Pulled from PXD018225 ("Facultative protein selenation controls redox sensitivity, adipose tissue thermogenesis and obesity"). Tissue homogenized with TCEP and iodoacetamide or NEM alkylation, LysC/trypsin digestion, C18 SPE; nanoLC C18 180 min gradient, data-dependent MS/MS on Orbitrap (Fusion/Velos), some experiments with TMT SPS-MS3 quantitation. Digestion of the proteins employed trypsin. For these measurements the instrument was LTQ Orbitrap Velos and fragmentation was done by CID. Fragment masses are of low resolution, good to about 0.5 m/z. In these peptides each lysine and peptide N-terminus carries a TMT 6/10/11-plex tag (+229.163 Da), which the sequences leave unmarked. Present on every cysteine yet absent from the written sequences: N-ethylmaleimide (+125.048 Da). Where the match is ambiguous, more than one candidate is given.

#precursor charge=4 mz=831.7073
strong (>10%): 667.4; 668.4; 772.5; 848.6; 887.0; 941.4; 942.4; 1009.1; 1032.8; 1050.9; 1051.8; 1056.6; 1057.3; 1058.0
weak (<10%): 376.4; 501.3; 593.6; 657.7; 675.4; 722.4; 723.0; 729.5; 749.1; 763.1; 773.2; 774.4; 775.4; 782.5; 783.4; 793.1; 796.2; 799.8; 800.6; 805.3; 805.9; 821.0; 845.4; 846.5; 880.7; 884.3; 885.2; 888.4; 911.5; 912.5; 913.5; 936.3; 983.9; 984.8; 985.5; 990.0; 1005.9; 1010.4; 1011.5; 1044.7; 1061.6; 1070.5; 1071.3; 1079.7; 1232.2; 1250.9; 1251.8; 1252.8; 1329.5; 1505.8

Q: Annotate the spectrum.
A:
- y1, 376.4
- b3, 501.3
- y3, 667.4
- y3 isotope, 668.4
- b5, 675.4
- b12^2, 722.4
- y8^2, 749.1
- b18^3, 772.5
- b6, 774.4
- b6 isotope, 775.4
- y4, 782.5
- y4 isotope, 783.4
- b7, 845.4
- b7 isotope, 846.5
- b20^3, 848.6
- y5, 911.5
- y12^2, 941.4
- b8, 942.4
- b23^3, 983.9
- y6, 1010.4

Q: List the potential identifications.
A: AAESSVAPSREELLGTKEVEDYQK
ID confidence: high, 99%

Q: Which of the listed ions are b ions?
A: b3, b5, b6, b7, b8, b12, b18, b20 and b23.